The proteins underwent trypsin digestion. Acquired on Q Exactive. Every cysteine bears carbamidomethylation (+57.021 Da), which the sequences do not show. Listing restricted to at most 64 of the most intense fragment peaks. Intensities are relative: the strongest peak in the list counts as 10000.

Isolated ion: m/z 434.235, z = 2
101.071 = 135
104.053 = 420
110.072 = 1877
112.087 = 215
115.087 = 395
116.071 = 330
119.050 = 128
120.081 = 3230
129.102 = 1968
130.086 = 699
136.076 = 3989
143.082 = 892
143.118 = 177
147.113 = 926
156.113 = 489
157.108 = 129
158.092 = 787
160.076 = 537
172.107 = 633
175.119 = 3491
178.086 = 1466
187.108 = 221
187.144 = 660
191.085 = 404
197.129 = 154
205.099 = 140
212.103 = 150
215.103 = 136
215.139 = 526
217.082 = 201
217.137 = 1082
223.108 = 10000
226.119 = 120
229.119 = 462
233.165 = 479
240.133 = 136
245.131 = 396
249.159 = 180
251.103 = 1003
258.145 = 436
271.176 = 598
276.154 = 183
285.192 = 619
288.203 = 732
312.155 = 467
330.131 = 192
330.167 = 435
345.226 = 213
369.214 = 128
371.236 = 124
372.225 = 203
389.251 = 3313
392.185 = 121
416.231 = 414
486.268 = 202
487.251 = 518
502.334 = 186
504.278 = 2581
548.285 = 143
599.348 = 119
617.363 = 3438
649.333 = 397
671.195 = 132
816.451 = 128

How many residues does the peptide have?
7 residues.

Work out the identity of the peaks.
  175.119 y(1) +R
  288.203 y(2) +I
  389.251 y(3) +T
  504.278 y(4) +D
  617.363 y(5) +I
  251.103 b(2) +SY
  157.108 y(1)-H2O
  158.092 y(1)-NH3
  271.176 y(2)-NH3
  371.236 y(3)-H2O
  372.225 y(3)-NH3
  486.268 y(4)-H2O
  487.251 y(4)-NH3
  599.348 y(5)-H2O
  223.108 a(2)
  187.144 int TI-CO
  197.129 int TI-H2O
  215.139 int TI
  217.082 int DT
  229.119 int ID
  312.155 int IDT-H2O
  330.167 int IDT
  392.185 int YID
  112.087 immonium R-NH3
  136.076 immonium Y

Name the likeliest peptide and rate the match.
1) SYIDTIR	0.90

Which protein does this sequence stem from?
glutamine--fructose-6-phosphate transaminase (isomerizing) (gfa1, Q7S0B7), residues 376 to 382.